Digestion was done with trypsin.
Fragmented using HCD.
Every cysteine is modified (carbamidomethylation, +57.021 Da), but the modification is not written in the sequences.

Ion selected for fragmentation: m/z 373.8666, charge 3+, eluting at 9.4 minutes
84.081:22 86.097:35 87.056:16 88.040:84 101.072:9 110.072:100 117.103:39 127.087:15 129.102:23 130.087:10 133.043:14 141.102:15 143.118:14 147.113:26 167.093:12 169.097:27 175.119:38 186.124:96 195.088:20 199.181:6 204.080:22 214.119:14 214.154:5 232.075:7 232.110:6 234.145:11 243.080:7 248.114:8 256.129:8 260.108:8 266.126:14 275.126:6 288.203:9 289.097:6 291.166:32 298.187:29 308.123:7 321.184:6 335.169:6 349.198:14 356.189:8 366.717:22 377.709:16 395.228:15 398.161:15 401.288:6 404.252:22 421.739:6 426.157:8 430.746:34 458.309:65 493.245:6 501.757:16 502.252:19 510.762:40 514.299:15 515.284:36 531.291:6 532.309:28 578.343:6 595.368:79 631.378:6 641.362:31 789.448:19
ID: VCAGHHGLIR, probability 0.99
PTMs: only the fixed ones
Formula: C47H78N18O12S
Monoisotopic mass: 1118.5767 Da
Error: +1.1 ppm
Intensity explained: 42%
Neutral mass: 1118.578 Da
Order taken from the database: none
Interpreted peaks:
  86.097 L/I immonium
  110.072 H immonium
  133.043 C(cam) immonium
  175.119 y1
  232.110 a2
  260.108 b2
  266.126 internal AGH
  288.203 y2
  289.097 internal CAG
  298.187 y5 2+
  366.717 y6 2+
  395.228 y7 2+
  401.288 y3
  426.157 internal CAGH
  430.746 y8 2+
  458.309 y4
  502.252 y9-NH3 2+
  510.762 y9 2+
  578.343 y5-NH3
  595.368 y5
  789.448 y7